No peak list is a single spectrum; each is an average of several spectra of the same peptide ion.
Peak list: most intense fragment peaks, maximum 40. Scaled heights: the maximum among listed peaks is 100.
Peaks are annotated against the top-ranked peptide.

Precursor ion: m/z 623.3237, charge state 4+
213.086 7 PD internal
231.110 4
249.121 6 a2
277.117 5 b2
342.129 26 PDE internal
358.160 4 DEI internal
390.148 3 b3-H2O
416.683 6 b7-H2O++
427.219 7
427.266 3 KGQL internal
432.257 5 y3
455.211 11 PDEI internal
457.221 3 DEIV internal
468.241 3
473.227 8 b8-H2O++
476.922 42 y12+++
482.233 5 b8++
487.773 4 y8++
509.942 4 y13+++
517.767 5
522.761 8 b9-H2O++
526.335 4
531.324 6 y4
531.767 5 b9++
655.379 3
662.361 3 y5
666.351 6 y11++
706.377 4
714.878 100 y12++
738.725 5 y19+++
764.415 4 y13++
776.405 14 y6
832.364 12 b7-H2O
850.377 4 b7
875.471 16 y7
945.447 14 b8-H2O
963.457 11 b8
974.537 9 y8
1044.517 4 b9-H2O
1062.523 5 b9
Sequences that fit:
#1 EFMEKGQLVPDEIVVNMVKER	99%
Modifications: none
Molecular formula: C109H180N28O34S2
Explained intensity: 93%
Protein match: Adenylate kinase, chloroplastic (ADK1, P43188)
Organism: Zea mays
Order not fixed by the main ion series: E1-F2, M3-Q7, D11-I13, K19-R21

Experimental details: The sample was sourced from Zea mays. Fragmentation type: CID.